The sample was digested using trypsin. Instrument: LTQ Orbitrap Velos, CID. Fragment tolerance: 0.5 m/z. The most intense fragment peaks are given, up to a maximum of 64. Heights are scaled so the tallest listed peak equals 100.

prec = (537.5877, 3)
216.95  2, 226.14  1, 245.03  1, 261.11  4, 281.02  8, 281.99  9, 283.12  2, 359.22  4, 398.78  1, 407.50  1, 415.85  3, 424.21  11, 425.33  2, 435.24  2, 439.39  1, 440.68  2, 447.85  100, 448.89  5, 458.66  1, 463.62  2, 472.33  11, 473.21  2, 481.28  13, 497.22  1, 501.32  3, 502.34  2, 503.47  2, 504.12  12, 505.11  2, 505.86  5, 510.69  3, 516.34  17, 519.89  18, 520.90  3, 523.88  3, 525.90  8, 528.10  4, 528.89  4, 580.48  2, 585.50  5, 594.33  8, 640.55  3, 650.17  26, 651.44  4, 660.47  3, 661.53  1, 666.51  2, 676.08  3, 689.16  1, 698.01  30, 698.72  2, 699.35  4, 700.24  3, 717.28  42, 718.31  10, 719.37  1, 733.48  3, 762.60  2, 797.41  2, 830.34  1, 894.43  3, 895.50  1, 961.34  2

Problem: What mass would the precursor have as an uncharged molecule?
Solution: A neutral mass of 1609.741 Da follows from (m/z − 1.00728) × 3.

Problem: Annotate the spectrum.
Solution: {"216.95": "b2", "261.11": "y2", "359.22": "b6++", "424.21": "y3", "425.33": "y3 13C", "447.85": "y7++", "472.33": "b8-H2O++", "481.28": "b8++", "594.33": "b10++", "640.55": "y10++", "650.17": "y5", "698.01": "y11++", "717.28": "b6", "718.31": "b6 13C", "894.43": "y7", "895.50": "y7 13C"}

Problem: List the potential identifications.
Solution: SEDRNDPM[Oxidation]LLYNK
Reliability: 0.99

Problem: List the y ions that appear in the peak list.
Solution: y2, y3, y5, y7, y10 and y11.

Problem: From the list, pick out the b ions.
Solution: b2, b6, b8 and b10.

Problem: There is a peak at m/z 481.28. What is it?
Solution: Peak m/z 481.28 -> b8++: the first 8 residues (SEDRNDPM), charge 2+.

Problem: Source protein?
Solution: Neprilysin (A0A8D2ADQ3), residues 290 to 302 (other genes whose proteins hold it: 9).